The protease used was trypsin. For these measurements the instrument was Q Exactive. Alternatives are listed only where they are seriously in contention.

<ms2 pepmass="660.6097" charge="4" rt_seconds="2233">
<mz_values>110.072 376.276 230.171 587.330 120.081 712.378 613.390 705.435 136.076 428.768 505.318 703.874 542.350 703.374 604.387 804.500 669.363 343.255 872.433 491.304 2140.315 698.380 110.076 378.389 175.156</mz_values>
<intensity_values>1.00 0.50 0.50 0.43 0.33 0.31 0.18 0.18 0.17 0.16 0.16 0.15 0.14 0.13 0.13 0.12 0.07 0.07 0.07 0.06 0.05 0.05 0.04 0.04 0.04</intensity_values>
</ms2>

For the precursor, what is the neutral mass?
The expression (m/z − 1.00728) × 4 evaluates to 2638.410 Da.

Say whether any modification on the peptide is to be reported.
Yes, list a TMT 6/10/11-plex tag on the N-terminus, a TMT 6/10/11-plex tag on K1 and a TMT 6/10/11-plex tag on K17.

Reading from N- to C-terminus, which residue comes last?
Lysine, written K.

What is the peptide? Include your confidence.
{"[TMT6plex]-K[TMT6plex]GPDTTDYSHFQVTLDK[TMT6plex]": "99%"}

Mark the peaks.
H immonium: 110.072
F immonium: 120.081
Y immonium: 136.076
whole tag: 230.171
y1: 376.276
b4++: 428.768
y2: 491.304
b7++: 587.330
y3: 604.387
b9-H2O++: 703.374
b9-H2O++ iso1: 703.874
y4: 705.435
b9++: 712.378
y5: 804.500